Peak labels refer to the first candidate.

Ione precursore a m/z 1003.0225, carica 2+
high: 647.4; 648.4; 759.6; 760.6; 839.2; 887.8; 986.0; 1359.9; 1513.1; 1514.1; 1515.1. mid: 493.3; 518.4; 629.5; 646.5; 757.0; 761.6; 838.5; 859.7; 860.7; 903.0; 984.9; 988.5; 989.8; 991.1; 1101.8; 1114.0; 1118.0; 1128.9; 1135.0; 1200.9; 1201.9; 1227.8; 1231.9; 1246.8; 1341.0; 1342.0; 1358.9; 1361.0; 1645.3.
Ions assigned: 1513.1: y14, 1514.1: y14 13C, 887.8: y8, 1359.9: b12, 759.6: y7, 1200.9: y11, 493.3: b4, 629.5: y6-NH3, 1246.8: b11, 646.5: y6, 518.4: y5, 1361.0: b12 13C, 1201.9: y11 13C, 1114.0: y10, 1101.8: b10-NH3
Proposed peptide: SNQYPNTSLLQIQGVNTK
Probability correct: 90%
Other possibilities: none close
PTMs: none; Molecular formula: C86H141N25O30; Precursor mass error: +1.4 ppm; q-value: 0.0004

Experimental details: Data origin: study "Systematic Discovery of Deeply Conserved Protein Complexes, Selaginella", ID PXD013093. organism=Selaginella moellendorffii. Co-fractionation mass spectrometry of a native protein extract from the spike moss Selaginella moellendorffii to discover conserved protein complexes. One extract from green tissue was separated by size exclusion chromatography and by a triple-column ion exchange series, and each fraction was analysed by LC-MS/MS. The proteins underwent trypsin digestion. Acquisition instrument: Orbitrap Fusion Lumos. Fragment masses are of low resolution, good to about 0.5 m/z.